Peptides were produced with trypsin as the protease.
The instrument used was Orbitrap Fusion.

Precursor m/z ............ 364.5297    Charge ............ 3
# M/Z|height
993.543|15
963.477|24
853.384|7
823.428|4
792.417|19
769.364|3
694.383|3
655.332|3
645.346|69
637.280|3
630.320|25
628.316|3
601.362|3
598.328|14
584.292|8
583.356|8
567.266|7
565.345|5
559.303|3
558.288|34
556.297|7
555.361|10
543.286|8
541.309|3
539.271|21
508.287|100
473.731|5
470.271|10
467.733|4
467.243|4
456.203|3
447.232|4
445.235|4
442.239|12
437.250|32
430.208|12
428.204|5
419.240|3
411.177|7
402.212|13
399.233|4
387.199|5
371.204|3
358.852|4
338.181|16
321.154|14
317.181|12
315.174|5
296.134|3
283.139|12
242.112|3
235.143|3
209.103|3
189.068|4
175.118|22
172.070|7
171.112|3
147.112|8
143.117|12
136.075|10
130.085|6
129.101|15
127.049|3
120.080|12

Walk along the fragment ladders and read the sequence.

Neutral precursor mass: 1090.567 Da, from m/z 364.5297 at charge 3+.

y ions, from the C-terminus, starting at water plus a proton (19.018):
y1 175.118: +156.100 = R
y2 338.181: +163.063 = Y
y3 437.250: +99.069 = V
y4 508.287: +71.037 = A
y5 645.346: +137.059 = H
y6 792.417: +147.071 = F
y8 963.477: +171.060 = possibly G + N (order not shown)
From the last y ion to the whole peptide (MH+): 128.10 = K

With a proton (1.007) as the starting point, the b ladder from the N-terminus reads:
b(n) 447.232: +446.225 = unidentified residues
b(n) 584.292: +137.060 = H
b(n) 655.332: +71.040 = A
Taking water and the last b ion from MH+ leaves 418.23 = unidentified residues

What the steps support is K(171.060 Da)FHAVYR; they leave the rest open.

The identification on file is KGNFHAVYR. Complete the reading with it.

171.060 Da is GN, whose residues add up to 171.064.
Peptide mass: 1090.567 Da (calculated).

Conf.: 99%
Ion assignments: 120.08 -> imm F | 136.08 -> imm Y | 143.12 -> internal AV-CO | 171.11 -> internal AV | 172.07 -> internal GN | 175.12 -> y1 | 209.10 -> internal HA | 283.14 -> b3-NH3 | 321.15 -> y2-NH3 | 338.18 -> y2 | 358.85 -> precursor-NH3^3 | 419.24 -> y3-H2O | 430.21 -> b4-NH3 | 437.25 -> y3 | 447.23 -> b4 | 473.73 -> y8-NH3^2 | 508.29 -> y4 | 556.30 -> a5 | 567.27 -> b5-NH3 | 584.29 -> b5 | 628.32 -> y5-NH3 | 645.35 -> y5 | 655.33 -> b6 | 792.42 -> y6 | 963.48 -> y8